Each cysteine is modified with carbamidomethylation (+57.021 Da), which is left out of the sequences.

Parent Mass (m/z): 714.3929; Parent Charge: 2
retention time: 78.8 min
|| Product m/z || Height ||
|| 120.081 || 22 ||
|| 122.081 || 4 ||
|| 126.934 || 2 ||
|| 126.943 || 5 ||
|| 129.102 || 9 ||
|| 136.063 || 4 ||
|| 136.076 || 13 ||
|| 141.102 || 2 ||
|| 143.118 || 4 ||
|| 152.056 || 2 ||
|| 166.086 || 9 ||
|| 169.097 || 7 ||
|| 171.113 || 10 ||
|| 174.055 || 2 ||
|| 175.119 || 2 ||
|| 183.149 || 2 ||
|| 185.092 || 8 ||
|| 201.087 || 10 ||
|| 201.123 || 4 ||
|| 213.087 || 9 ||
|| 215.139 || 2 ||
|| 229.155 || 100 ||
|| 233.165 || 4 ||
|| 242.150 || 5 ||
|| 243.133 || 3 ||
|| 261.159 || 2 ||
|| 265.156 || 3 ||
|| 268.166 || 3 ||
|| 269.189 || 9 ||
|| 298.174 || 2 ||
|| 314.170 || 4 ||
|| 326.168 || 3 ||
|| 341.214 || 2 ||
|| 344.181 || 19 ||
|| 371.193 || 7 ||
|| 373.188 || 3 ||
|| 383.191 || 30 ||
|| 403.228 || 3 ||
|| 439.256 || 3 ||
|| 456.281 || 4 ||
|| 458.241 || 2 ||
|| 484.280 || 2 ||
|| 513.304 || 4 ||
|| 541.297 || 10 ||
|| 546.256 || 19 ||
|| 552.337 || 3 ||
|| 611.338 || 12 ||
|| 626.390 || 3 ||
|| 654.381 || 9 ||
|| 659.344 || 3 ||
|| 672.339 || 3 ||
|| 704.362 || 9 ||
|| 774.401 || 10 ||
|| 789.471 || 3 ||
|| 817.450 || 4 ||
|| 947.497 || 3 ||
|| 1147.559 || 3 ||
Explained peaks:
mz,ion
229.16,y2 +PL
344.18,y3 +D
611.34,y6 +PAV
774.40,y7 +Y
171.11,b2 +GI
242.15,b3 +A
371.19,b4 +E
484.28,b5 +L
541.30,b6 +G
654.38,b7 +I
817.45,b8 +Y
326.17,y3-H2O
143.12,a2
456.28,a5
513.30,a6
626.39,a7
141.10,internal PA-CO
169.10,internal PA
185.09,internal DP-CO
201.09,internal AE
213.09,internal DP
215.14,internal EL-CO
243.13,internal EL
268.17,internal PAV
314.17,internal IAE
383.19,internal PAVD
136.08,imm. Y
Assignment: GIAELGIYPAVDPL (99%)
Formula: C67H106N14O20
Monoisotopic mass: 1426.7708 Da
Matched intensity: 67%
Taxon: Stylophora pistillata
Stretches of unproven order: G1-I2, P9-V11, P13-L14

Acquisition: Proteolysis was carried out with trypsin. Acquired with HCD fragmentation.